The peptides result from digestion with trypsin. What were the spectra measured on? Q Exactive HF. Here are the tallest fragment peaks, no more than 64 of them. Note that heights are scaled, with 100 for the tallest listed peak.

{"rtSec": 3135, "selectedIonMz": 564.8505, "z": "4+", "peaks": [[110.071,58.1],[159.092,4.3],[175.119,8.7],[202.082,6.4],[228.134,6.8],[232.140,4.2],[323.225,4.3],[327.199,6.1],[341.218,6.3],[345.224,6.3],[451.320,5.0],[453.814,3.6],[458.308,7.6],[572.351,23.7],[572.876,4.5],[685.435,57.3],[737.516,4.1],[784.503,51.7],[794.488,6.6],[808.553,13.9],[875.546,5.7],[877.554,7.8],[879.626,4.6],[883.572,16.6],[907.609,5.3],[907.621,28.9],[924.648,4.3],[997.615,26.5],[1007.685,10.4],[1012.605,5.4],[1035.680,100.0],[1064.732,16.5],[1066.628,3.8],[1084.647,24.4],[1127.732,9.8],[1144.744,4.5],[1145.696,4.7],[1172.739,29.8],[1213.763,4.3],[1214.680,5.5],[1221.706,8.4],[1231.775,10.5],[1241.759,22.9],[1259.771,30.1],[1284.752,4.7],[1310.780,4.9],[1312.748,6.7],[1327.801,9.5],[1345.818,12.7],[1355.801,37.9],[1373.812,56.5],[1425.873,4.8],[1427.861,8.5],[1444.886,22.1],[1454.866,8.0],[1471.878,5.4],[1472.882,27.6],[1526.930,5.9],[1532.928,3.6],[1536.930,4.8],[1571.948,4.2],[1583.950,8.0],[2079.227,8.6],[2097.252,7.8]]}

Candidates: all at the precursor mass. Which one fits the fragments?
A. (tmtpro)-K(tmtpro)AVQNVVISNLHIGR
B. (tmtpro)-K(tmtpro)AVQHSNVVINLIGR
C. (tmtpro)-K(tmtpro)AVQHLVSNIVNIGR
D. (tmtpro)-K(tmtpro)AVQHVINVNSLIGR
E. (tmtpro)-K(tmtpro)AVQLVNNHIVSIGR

B - (tmtpro)-K(tmtpro)AVQHSNVVINLIGR. A count of matched b and y ions gives 8 for A, 20 for B, 10 for C, 11 for D and 8 for E.

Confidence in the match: 99%
Explained peaks:
mz,ion
175.12,y1+
232.14,y2+
345.22,y3+
458.31,y4+
572.35,y5+
685.44,y6+
784.50,y7+
883.57,y8+
997.62,y9+
1084.65,y10+
1221.71,y11+
737.52,b1+
808.55,b2+
907.62,b3+
1035.68,b4+
1172.74,b5+
1259.77,b6+
1373.81,b7+
1472.88,b8+
1571.95,b9+
1066.63,y10-H2O+
1241.76,b6-H2O+
1355.80,b7-H2O+
1454.87,b8-H2O+
879.63,a3+
1007.69,a4+
1144.74,a5+
1231.78,a6+
1345.82,a7+
1444.89,a8+
202.08,int SN
228.13,int VQ
341.22,int INL
110.07,immonium H